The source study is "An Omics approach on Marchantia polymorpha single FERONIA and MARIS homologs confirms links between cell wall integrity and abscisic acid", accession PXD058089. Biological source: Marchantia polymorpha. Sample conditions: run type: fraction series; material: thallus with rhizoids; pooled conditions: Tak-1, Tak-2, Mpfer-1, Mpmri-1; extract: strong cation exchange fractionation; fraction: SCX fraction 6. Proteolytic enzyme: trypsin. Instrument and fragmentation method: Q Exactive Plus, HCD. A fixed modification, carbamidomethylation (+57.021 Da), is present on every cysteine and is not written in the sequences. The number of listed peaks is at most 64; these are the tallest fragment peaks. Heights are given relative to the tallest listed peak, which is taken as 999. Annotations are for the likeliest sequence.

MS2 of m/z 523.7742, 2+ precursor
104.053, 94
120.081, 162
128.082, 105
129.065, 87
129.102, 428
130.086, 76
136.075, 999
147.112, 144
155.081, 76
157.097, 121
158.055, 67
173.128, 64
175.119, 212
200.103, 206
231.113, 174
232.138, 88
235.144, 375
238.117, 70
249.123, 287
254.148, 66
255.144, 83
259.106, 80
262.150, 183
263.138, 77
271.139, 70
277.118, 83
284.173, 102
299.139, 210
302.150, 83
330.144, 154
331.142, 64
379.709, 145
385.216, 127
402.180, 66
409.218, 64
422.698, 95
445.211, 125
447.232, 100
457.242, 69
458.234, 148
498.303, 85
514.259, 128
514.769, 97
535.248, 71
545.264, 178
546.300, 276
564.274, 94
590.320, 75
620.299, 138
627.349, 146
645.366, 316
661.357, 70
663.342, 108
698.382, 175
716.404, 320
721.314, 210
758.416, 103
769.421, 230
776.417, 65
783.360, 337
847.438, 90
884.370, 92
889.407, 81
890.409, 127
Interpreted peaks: 175.119 [y1] | 232.138 [y2] | 447.232 [y4] | 546.300 [y5] | 645.366 [y6] | 716.404 [y7] | 847.438 [y8] | 129.065 [b2] | 200.103 [b3] | 331.142 [b4] | 402.180 [b5] | 627.349 [y6-H2O] | 514.769 [parent-H2O²⁺] | 104.053 [imm M]
Plausible peptides:
1) AGAMAVVTNGR, probability 99%
Modifications: none
Molecular formula: C42H75N15O14S
Intensity explained: 22%
Precursor neutral mass: 1045.534 Da
Order not fixed by the main ion series: A1-G2, T8-N9